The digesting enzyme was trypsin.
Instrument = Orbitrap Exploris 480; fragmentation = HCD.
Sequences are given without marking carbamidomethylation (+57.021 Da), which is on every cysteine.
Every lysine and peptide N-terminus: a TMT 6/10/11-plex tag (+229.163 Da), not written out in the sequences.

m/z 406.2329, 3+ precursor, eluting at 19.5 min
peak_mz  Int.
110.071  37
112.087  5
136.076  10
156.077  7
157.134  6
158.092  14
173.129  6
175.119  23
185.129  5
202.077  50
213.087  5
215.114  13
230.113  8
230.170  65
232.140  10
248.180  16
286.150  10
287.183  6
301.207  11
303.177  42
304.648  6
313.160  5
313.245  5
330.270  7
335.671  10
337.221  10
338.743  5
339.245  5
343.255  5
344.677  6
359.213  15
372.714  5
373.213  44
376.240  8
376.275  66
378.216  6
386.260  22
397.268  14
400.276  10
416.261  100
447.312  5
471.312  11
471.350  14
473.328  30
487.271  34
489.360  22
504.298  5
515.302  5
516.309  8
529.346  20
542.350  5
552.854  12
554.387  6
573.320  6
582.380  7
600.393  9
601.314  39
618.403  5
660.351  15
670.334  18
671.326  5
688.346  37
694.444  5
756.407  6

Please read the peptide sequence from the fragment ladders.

The precursor, m/z 406.2329 with charge state 3+, has neutral mass 1215.677 Da.

We read the y series from the C-terminus, starting from water plus a proton (19.018):
y1 175.119: +156.101 = R
y2 232.140: +57.021 = G
y3 303.177: +71.037 = A
y4 416.261: +113.084 = L/I
y5 529.346: +113.085 = L/I
From the last y ion up to MH+: 687.34 = a stretch that the mass alone does not identify

b series, read from the N-terminus, starting from a proton (1.007):
b1 359.213: +358.206 = E with the terminal +229.16
b2 487.271: +128.058 = Q
b3 601.314: +114.043 = N
b4 688.346: +87.032 = S

The matching peptide is EQNSILAGR; 1215.677 Da is its calculated mass. Note that the steps do not separate L from I.

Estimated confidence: 99%
Annotation: 112.087 -> immonium R-NH3, 158.092 -> y1-NH3, 175.119 -> y1, 215.114 -> y2-NH3, 230.170 -> cleaved tag, 232.140 -> y2, 286.150 -> y3-NH3, 303.177 -> y3, 359.213 -> b1, 416.261 -> y4, 487.271 -> b2, 529.346 -> y5, 573.320 -> a3, 601.314 -> b3, 660.351 -> a4, 670.334 -> b4-H2O, 688.346 -> b4